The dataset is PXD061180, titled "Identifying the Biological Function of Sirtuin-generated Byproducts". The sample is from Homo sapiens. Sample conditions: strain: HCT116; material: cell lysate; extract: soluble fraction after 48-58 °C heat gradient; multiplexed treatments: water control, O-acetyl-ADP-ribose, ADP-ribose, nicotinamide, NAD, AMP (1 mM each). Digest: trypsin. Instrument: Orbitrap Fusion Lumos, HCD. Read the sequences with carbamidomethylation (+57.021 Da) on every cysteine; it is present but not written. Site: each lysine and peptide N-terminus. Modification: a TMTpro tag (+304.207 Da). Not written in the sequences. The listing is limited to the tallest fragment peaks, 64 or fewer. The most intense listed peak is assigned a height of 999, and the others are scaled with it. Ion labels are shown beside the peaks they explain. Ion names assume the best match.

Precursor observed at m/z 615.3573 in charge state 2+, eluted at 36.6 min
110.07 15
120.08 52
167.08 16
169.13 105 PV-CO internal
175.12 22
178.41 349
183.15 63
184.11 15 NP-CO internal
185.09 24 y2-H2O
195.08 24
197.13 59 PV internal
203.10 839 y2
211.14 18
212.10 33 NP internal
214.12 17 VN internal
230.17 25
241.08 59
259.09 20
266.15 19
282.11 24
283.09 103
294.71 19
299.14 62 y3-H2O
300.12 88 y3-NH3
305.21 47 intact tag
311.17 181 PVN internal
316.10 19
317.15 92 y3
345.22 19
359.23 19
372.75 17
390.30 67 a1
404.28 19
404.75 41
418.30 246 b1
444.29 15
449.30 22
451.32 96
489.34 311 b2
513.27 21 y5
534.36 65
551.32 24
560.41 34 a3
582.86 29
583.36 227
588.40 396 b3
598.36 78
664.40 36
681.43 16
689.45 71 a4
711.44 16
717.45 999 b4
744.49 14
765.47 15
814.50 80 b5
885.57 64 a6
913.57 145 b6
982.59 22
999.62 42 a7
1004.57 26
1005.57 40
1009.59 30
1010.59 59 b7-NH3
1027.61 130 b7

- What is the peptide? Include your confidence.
  IAVEPVNPS
Chance of being right: 99%

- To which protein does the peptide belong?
  116 kDa U5 small nuclear ribonucleoprotein component (EFTUD2, Q15029), residues 590 to 598.

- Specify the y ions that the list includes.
  y2, y3 and y5.